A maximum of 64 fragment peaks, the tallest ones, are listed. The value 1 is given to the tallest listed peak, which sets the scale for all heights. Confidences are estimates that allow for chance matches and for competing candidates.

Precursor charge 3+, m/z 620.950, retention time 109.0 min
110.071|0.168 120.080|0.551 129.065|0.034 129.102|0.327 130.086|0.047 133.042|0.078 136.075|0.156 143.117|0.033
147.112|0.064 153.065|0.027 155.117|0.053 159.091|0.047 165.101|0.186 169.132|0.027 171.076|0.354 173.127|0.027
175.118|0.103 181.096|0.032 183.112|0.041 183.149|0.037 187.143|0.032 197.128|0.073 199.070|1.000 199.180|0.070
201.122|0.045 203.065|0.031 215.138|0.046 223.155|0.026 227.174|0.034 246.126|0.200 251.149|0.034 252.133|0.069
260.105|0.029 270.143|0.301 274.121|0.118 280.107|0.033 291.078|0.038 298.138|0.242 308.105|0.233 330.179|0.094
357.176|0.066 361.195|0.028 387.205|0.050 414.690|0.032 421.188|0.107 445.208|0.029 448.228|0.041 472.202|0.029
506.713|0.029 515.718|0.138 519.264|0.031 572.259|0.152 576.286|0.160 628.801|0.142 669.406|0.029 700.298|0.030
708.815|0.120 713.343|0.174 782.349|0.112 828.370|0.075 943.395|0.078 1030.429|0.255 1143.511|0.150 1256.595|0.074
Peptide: [Delta:H(2)C(2)]-DGVFC[Carbamidomethyl]LLSDDHGASWR
Confidence in the match: high, 85%
Close rivals: another sequence or form [very low, 15%]
Modified residues: an acetaldehyde adduct on the N-terminus and carbamidomethylation on C5; Monoisotopic mass: 1859.8261 Da; Matched intensity: 79%; Cleavages seen: 14 of 15; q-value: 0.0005; Protein match: Sialidase-1 (NEU1, Q99519); Location: 226-241; Protein's organism: Homo sapiens; Precursor neutral mass: 1859.828 Da
What each peak is:
m/z 199.070: b2+
m/z 120.080: Imm-F
m/z 171.076: a2+
m/z 270.143: a3+
m/z 1030.429: y9+
m/z 298.138: b3+
m/z 308.105: int FC[Carbamidomethyl]
m/z 246.126: int C[Carbamidomethyl]L-CO
m/z 713.343: y6+
m/z 110.071: Imm-H
m/z 576.286: y5+
m/z 572.259: y10++
m/z 1143.511: y10+
m/z 628.801: y11++
m/z 515.718: y9++
m/z 708.815: y12++
m/z 274.121: int C[Carbamidomethyl]L
m/z 782.349: y13++
m/z 421.188: int FC[Carbamidomethyl]L
m/z 175.118: y1+
m/z 133.042: Imm-C(cam)
m/z 943.395: y8+
m/z 828.370: y7+
m/z 1256.595: y11+
m/z 199.180: int LL-CO
m/z 357.176: y6++
m/z 387.205: int C[Carbamidomethyl]LL
m/z 159.091: Imm-W
m/z 201.122: int LS
m/z 183.112: int LS-H2O
m/z 448.228: y3+
m/z 129.065: int GA
m/z 227.174: int LL
m/z 414.690: y7++
m/z 203.065: int SD
m/z 519.264: y4+
m/z 700.298: y12-NH3++
m/z 445.208: b4+
m/z 506.713: y9-H2O++
m/z 472.202: y8++
m/z 361.195: y2+
m/z 173.127: int LS-CO

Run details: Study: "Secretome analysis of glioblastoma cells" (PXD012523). Species sampled: Homo sapiens. Sample details: strain: LN308 glioblastoma cell line; material: conditioned medium (secretome); medium: serum-free DMEM; extract: ethanol-precipitated proteins, tryptic digest. The sample was digested using trypsin. Acquired on Q Exactive with HCD.